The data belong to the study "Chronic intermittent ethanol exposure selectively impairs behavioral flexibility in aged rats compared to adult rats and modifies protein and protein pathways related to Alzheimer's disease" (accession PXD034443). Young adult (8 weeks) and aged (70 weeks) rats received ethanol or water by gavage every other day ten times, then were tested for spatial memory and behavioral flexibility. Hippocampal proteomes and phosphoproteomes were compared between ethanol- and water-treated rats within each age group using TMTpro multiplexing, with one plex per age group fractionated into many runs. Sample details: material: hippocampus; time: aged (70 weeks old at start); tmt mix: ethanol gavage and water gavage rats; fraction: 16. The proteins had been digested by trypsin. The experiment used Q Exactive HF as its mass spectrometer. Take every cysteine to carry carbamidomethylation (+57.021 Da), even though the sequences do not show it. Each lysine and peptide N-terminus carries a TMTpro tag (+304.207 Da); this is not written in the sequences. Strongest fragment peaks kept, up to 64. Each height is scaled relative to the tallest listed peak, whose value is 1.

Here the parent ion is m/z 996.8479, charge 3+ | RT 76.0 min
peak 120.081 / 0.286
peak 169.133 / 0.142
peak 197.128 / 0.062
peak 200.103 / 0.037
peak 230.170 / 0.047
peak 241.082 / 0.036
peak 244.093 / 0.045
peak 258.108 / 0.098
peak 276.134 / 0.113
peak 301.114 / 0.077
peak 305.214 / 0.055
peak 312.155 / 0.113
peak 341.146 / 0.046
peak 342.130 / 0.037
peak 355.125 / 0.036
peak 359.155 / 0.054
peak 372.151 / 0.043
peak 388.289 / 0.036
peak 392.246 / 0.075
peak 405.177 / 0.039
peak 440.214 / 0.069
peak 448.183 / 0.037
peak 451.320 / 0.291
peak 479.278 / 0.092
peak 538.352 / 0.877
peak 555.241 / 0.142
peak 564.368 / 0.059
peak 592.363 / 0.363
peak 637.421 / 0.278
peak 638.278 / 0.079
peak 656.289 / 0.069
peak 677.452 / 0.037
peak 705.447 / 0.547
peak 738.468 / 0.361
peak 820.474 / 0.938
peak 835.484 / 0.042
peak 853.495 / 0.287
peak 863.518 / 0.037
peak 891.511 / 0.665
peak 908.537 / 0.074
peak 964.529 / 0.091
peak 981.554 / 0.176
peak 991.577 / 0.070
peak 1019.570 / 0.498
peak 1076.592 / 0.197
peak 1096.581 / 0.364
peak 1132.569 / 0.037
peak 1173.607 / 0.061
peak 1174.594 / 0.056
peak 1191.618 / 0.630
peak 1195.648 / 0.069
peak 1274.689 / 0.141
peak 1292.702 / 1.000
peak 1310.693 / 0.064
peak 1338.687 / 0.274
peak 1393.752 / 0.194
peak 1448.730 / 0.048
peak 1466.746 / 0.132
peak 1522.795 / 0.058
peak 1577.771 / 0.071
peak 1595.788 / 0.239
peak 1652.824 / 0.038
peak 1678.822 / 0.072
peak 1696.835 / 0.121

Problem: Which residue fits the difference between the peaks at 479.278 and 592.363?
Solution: The residue mass of leucine or isoleucine (L/I) is 113.084, which matches the gap of 113.085.

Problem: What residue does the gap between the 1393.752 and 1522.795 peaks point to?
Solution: The observed gap, 129.043, agrees with the residue mass of glutamate (E), 129.043.

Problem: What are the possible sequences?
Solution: SSLLDAQGDFQETPVDQDTVSK (confidence 0.99)

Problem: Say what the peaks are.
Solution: immonium F at 120.081; int. PV-CO at 169.133; int. PV at 197.128; int. AQ at 200.103; int. DQ at 244.093; int. QE at 258.108; int. FQ at 276.134; int. QGD at 301.114; intact tag at 305.214; int. PVD at 312.155; int. QET-H2O at 341.146; int. QET at 359.155; int. DAQG at 372.151; b1 at 392.246; int. FQE at 405.177; int. PVDQ at 440.214; int. QGDF at 448.183; y1 at 451.320; b2 at 479.278; y2 at 538.352; int. PVDQD at 555.241; a3 at 564.368; b3 at 592.363; y3 at 637.421; int. PVDQDT at 656.289; a4 at 677.452; b4 at 705.447; y4 at 738.468; b5 at 820.474; y5-H2O at 835.484; y5 at 853.495; a6 at 863.518; b6 at 891.511; y6-NH3 at 964.529; y6 at 981.554; a7 at 991.577; b7 at 1019.570; b8 at 1076.592; y7 at 1096.581; b9-H2O at 1173.607; b9-NH3 at 1174.594; b9 at 1191.618; y8 at 1195.648; y9-H2O at 1274.689; y9 at 1292.702; a10 at 1310.693; b10 at 1338.687; y10 at 1393.752; b11-H2O at 1448.730; b11 at 1466.746; y11 at 1522.795; b12-H2O at 1577.771; b12 at 1595.788; b13-H2O at 1678.822; b13 at 1696.835

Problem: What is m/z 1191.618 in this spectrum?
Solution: The signal at m/z 1191.618 is annotated b9: the first 9 residues (SSLLDAQGD), charge 1+.

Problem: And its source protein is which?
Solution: SANT and BTB domain regulator of class switch recombination (Sanbr, A1A5R8), residues 90 to 111.